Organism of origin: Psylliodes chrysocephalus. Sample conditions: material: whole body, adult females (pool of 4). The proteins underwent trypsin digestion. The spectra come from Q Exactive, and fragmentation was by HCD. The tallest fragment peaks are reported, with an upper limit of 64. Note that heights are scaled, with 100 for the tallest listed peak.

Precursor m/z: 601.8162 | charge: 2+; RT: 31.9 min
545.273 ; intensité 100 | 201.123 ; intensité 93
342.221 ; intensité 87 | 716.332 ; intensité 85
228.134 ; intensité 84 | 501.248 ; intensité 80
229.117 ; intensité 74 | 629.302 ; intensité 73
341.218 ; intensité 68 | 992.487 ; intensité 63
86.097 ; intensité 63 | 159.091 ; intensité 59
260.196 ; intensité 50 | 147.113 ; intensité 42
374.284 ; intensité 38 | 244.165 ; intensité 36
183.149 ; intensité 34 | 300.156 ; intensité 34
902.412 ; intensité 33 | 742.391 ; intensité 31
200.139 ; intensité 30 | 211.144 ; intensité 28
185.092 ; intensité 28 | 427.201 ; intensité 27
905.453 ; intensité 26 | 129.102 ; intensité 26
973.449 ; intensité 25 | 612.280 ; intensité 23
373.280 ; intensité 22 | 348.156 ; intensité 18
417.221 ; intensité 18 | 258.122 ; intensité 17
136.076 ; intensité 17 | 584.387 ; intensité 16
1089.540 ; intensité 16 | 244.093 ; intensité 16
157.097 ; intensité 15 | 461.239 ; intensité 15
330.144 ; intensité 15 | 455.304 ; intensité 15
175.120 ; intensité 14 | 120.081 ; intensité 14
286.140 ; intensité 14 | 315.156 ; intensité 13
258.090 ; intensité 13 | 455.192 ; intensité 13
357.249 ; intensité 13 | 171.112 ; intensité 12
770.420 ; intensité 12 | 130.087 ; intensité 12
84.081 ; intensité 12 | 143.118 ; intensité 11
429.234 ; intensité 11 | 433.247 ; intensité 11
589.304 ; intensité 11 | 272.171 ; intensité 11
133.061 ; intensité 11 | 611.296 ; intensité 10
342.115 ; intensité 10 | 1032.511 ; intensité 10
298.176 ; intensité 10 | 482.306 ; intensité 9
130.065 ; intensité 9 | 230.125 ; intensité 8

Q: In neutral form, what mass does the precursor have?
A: From (m/z − 1.00728) × 2 we get 1201.618 Da.

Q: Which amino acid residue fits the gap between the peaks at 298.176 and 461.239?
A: With a residue mass of 163.063, tyrosine (Y) matches the gap of 163.063.

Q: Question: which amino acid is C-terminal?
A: Lysine [K].

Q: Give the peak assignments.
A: y1 = 147.113, y2 = 244.165, y4 = 501.248, y5 = 629.302, y5²⁺ = 315.156, y6 = 742.391, y7 = 905.453, y8 = 992.487, y9 = 1089.540, y9²⁺ = 545.273, b2 = 211.144, b3 = 298.176, b4 = 461.239, y1-H2O = 129.102, y1-NH3 = 130.087, y5-NH3 = 612.280, a2 = 183.149, a4 = 433.247, internal PSY-H2O = 330.144, internal PSY = 348.156, K-NH3 immonium = 84.081, L/I immonium = 86.097, Y immonium = 136.076

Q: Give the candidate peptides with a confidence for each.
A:
  LPSYLQPC(+57.02)PK | confident

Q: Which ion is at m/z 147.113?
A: At m/z 147.113: y1, corresponding to the last residue (K), charge 1+.

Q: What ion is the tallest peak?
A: Assignment for m/z 545.273: y9²⁺, i.e. the last 9 residues (PSYLQPCPK), charge 2+.

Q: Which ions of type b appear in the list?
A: b2, b3 and b4.

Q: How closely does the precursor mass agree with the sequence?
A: Calculated m/z 601.8155 implies an error of +1.1 ppm.